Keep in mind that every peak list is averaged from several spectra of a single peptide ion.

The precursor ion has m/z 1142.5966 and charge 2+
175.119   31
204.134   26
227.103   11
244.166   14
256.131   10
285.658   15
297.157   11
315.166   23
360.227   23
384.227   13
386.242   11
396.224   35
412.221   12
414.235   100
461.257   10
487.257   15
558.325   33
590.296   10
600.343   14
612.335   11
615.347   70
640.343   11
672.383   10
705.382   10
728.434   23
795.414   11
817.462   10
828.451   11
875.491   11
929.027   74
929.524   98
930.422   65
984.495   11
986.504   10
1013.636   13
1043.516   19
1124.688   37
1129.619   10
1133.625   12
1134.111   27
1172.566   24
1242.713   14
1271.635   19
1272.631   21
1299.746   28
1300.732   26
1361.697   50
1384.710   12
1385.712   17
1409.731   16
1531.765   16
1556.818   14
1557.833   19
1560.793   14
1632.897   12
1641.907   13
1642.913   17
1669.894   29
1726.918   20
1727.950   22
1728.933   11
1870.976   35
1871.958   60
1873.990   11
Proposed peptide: GEKVPELFIVELPQDEAGWK (prob. 99%)
Monoisotopic mass: 2283.1787 Da; Backbone bonds with an ion: 11 of 19; Protein match: Uncharacterized protein YidR (yidR, P31455); Residues: 238-257; Species: Escherichia coli
Peak identities: b4 at 414.235, y8 at 930.422, y16 isotope at 1871.958, y16 at 1870.976, b4-18 at 396.224, precursor-17^2+ at 1134.111, y10 at 1172.566, b3 at 315.166, FIV internal at 360.227, y11 isotope at 1272.631, y11 at 1271.635, y9 at 1043.516, y12 isotope at 1385.712, y13 at 1531.765, PELF internal at 487.257, PELFI internal at 600.343, y12 at 1384.710, a4 at 386.242, b6 at 640.343, b11-18^2+ at 612.335, b3-18 at 297.157, y4 at 461.257, y5 at 590.296

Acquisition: The sample is from Escherichia coli. Dissociation method: HCD.